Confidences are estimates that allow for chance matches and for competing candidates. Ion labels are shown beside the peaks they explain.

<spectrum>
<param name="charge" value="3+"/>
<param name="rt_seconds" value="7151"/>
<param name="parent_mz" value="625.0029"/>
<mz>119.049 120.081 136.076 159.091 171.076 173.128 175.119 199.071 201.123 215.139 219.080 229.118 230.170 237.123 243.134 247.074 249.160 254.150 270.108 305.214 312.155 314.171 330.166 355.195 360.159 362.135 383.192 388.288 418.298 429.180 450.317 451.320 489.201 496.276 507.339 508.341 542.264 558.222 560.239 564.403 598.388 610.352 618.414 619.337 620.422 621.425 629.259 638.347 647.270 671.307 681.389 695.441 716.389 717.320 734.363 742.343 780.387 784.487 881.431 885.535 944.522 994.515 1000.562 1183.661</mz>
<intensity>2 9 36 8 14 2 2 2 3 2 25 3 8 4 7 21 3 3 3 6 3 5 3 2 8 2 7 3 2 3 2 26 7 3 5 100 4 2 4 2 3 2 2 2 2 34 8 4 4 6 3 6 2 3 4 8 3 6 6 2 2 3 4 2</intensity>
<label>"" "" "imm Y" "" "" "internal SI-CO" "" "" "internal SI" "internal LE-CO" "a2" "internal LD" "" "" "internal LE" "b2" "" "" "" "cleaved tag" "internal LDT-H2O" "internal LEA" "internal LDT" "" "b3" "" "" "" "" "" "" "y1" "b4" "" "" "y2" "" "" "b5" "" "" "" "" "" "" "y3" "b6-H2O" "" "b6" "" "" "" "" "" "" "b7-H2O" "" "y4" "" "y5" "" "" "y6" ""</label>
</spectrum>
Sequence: DMLEASILDTYLGK(+304.21), 99%
Mods: a TMTpro tag on K14; Chemical formula: C77[13C]7H138N16[15N]2O27S; Mass error: -0.3 ppm; Cleavages seen: 11 of 13; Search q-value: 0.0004; Order not shown by the fragments: D1-M2

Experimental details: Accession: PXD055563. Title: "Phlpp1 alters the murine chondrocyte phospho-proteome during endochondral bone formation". organism=Mus musculus. Conditions of this sample: material: chondrocytes; extract: total protein (unenriched); fraction: 01. Protein digestion was performed with trypsin. MS instrument: Orbitrap Fusion Lumos.